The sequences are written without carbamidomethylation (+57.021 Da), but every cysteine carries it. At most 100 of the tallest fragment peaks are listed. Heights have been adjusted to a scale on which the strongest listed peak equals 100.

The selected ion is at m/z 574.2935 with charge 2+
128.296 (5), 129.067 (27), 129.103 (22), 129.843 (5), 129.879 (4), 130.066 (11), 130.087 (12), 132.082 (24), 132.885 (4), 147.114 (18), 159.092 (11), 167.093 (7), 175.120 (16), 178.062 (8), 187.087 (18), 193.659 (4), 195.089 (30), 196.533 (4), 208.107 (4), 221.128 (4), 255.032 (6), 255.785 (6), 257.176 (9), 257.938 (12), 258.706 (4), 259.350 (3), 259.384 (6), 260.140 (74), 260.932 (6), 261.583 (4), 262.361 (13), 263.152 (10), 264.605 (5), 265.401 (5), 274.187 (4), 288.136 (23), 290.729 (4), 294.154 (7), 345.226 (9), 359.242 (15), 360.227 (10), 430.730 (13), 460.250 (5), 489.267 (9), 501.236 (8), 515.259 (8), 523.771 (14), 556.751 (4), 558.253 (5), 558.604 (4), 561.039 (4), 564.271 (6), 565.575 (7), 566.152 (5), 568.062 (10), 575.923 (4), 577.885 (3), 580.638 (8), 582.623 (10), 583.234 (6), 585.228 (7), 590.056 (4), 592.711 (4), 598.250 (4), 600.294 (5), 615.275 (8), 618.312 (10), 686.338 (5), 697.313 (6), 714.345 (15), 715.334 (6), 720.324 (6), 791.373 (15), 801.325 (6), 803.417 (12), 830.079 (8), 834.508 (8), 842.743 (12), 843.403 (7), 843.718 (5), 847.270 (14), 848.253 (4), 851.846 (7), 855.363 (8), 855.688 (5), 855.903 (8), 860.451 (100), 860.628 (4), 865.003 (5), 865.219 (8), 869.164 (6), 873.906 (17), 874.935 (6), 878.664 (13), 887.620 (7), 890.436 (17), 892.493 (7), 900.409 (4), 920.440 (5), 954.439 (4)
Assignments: [(147.114, "y1"), (360.227, "y3"), (489.267, "y4"), (618.312, "y5"), (803.417, "y7"), (860.451, "y8"), (430.730, "y8++"), (523.771, "y9++"), (288.136, "b2"), (501.236, "b9++"), (129.103, "y1-H2O"), (130.087, "y1-NH3"), (600.294, "y5-H2O"), (515.259, "y9-NH3++"), (260.140, "a2"), (159.092, "Imm-W")]
Possible sequences:
* TWGGKEENVK - 0.99
Mods: none | Chemical formula: C50H78N14O17 | Calculated monoisotopic mass: 1146.5669 Da | Explained intensity: 35% | Backbone bonds with an ion: 7 of 9 | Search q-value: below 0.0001

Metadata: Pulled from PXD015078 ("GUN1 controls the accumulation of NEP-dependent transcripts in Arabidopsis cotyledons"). The sample analysed here came from Arabidopsis thaliana. The peptides come from proteins digested with trypsin. Spectrometer: Q Exactive.